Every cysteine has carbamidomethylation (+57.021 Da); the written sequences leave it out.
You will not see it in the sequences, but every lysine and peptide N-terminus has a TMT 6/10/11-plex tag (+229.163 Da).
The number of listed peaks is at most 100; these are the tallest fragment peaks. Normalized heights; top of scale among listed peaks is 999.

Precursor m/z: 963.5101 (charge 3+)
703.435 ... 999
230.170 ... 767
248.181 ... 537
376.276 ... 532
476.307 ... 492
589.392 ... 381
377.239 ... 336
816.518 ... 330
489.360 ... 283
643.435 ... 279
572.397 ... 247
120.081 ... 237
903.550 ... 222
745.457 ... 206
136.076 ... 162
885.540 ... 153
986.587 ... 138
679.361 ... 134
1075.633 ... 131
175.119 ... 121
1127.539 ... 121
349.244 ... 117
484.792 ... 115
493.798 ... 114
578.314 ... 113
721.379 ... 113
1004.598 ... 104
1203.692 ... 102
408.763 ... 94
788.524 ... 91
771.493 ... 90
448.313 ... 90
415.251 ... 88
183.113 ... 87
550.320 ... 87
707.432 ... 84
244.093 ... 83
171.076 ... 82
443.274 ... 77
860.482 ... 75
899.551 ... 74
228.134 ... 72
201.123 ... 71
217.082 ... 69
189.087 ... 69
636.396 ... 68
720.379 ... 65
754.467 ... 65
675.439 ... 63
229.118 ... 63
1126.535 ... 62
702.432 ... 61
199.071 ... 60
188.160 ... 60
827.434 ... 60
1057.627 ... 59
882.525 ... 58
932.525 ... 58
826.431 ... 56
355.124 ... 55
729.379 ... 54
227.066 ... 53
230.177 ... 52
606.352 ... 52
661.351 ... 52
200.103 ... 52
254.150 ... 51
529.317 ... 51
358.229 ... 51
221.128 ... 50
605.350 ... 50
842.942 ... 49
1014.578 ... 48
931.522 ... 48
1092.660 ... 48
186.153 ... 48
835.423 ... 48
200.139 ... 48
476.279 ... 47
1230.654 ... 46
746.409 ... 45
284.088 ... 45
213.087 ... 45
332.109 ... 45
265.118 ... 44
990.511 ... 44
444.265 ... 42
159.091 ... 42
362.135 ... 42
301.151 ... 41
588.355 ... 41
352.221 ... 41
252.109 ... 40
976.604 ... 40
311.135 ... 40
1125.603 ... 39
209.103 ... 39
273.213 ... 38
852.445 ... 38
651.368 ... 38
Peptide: FVLNLSTAQVEYSEDQQAM[Oxidation]LK (99%)
Elemental formula: C122[13C]8H208N28[15N]2O41S
Calculated monoisotopic mass: 2887.5043 Da
Precursor mass error: +1.4 ppm
Share of listed intensity explained: 65%
Bond coverage: 13 of 20
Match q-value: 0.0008
Residues whose order the peaks leave open: V10-Q17
Ions assigned: 376.28: y1, 489.36: y2, 636.40: y3, 707.43: y4, 377.24: b1, 476.31: b2, 589.39: b3, 703.44: b4, 816.52: b5, 903.55: b6, 1004.60: b7, 1075.63: b8, 1203.69: b9, 572.40: y3-CH4SO, 643.44: y4-CH4SO, 771.49: y5-CH4SO, 899.55: y6-CH4SO, 1014.58: y7-CH4SO, 1230.65: y9-CH4SO, 885.54: b6-H2O, 986.59: b7-H2O, 1057.63: b8-H2O, 349.24: a1, 448.31: a2, 675.44: a4, 788.52: a5, 976.60: a7, 171.08: internal-ST-H2O, 183.11: internal-LS-H2O, 189.09: internal-ST, 199.07: internal-SE-H2O, 200.10: internal-AQ, 200.14: internal-LN-CO, 201.12: internal-LS, 217.08: internal-SE, 228.13: internal-LN, 229.12: internal-VE, 244.09: internal-DQ, 301.15: internal-TAQ, 332.11: internal-SED, 120.08: F immonium, 136.08: Y immonium, 230.17: whole tag

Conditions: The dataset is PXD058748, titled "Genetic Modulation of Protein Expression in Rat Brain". Source organism: Rattus norvegicus. Sample conditions: material: whole brain. Proteolytic enzyme: trypsin. Instrument: Orbitrap Fusion; fragmentation: HCD.